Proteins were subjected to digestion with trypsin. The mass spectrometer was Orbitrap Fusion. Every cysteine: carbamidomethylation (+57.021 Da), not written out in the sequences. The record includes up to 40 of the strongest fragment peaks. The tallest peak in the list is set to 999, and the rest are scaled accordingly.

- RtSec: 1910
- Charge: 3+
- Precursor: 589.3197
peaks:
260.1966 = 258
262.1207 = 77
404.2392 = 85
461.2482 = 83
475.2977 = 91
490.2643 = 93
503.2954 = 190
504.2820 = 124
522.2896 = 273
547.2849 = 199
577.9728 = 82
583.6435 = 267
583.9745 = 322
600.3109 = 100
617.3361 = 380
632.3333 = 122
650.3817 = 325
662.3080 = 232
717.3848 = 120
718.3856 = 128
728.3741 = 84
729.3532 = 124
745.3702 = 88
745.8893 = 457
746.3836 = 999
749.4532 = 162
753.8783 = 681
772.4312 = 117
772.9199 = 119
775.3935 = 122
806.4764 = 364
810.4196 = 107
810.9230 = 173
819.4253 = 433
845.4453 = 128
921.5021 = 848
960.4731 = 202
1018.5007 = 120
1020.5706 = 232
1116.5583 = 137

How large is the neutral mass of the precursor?
In daltons, 1764.937, from (m/z − 1.00728) × 3.

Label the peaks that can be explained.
[(260.1966, "y2"), (522.2896, "y4"), (650.3817, "y5"), (749.4532, "y6"), (806.4764, "y7"), (921.5021, "y8"), (461.2482, "y8²⁺"), (1020.5706, "y9"), (632.3333, "y11²⁺"), (717.3848, "y13²⁺"), (745.8893, "y14²⁺"), (819.4253, "y15²⁺"), (503.2954, "b5"), (617.3361, "b6"), (746.3836, "b7"), (845.4453, "b8"), (960.4731, "b9"), (1116.5583, "b11"), (753.8783, "b14²⁺"), (810.4196, "b15²⁺"), (504.2820, "y4-H2O"), (810.9230, "y15-NH3²⁺"), (600.3109, "b6-NH3"), (728.3741, "b7-H2O"), (729.3532, "b7-NH3"), (745.3702, "b14-NH3²⁺"), (475.2977, "a5"), (718.3856, "a7"), (583.6435, "precursor-NH3³⁺"), (490.2643, "internal VKFD"), (583.9745, "precursor-NH3³⁺ 13C")]

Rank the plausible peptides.
KFGGINEVDGVKFDLK
Posterior probability: 99%

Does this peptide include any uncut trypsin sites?
It contains 2, located after K1 and K12.

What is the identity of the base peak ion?
The peak at m/z 746.3836 comes from b7, that is, the first 7 residues (KFGGINE), charge 1+.

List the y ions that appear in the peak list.
y2, y4, y5, y6, y7, y8, y9, y11, y13, y14 and y15.

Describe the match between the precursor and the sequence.
theoretical_mz=589.3210; error=-2.1 ppm.